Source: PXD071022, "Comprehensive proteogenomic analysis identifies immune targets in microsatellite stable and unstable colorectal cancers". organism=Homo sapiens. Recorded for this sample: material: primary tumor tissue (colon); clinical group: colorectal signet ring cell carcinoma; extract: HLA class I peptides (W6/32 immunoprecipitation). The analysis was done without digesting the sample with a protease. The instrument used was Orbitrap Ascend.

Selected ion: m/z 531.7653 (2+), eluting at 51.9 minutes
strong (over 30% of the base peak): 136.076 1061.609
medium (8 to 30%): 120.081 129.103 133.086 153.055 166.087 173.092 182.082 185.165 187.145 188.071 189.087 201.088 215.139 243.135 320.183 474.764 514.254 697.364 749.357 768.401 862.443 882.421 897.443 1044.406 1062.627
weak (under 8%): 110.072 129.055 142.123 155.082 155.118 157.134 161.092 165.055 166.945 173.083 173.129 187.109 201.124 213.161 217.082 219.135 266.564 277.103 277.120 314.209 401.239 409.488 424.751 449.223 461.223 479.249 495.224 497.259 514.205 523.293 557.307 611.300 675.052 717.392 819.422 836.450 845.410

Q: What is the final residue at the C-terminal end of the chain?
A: F, phenylalanine.

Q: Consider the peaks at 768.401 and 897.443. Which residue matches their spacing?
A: The gap is 129.042, which matches glutamate (E), residue mass 129.043.

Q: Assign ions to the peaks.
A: y1+ +F 166.09, y6+ 749.36, y7+ +L 862.44, b2+ +AE 201.09, b5+ +LRS 557.31, b7+ +PN 768.40, b8+ +E 897.44, b8++ 449.22, y2-H2O+ 277.12, y7-NH3+ 845.41, a2+ 173.09, imm. F 120.08

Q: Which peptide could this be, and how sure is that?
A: AELRSPNEF
ID confidence: firm, 99%
Alternatives: none close

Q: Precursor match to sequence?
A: The calculated m/z equals 531.7644; accordingly, the error equals +1.8 ppm.

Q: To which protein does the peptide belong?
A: Cytosolic non-specific dipeptidase (CNDP2, Q96KP4), residues 366 to 374.